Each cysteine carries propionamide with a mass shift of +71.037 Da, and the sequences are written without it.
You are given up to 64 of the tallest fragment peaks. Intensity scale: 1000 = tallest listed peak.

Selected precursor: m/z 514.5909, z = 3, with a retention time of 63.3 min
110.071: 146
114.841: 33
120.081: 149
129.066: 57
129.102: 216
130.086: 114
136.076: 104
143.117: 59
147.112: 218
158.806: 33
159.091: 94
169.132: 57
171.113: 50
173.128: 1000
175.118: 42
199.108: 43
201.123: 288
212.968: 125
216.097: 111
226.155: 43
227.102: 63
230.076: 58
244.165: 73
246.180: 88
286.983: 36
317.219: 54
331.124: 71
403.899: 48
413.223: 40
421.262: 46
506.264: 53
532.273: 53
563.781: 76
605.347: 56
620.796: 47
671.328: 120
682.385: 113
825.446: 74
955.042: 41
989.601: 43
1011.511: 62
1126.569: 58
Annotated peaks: 147.112 (y_1), 246.180 (y_2), 317.219 (y_3), 682.385 (y_6), 825.446 (y_7), 413.223 (y_7^2+), 1011.511 (y_8), 506.264 (y_8^2+), 1126.569 (y_9), 563.781 (y_9^2+), 620.796 (y_10^2+), 671.328 (y_11^2+), 201.123 (b_2), 129.102 (y_1-H2O), 130.086 (y_1-NH3), 173.128 (a_2), 143.117 (int(AV-CO)), 171.113 (int(AV)), 216.097 (int(TN)), 230.076 (int(ND)), 331.124 (int(TND)), 110.071 (immonium H), 159.091 (immonium W)
Matches: {"SLTNDWE[Methyl]DHLAVK": "90%"}
Chemical formula: C68H104N18O23
Monoisotopic mass: 1540.7522 Da
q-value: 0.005
Measured neutral mass: 1540.751 Da
Residues whose order the peaks leave open: S1-L2, D8-L10

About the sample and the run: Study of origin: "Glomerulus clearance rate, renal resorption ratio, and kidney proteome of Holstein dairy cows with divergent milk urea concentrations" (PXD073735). The sample was taken from Bos taurus. Conditions of this sample: strain: German Holstein; material: kidney cortex and medulla; medium: total mixed ration, 15% crude protein. The sample was digested using trypsin. MS used: Q Exactive HF.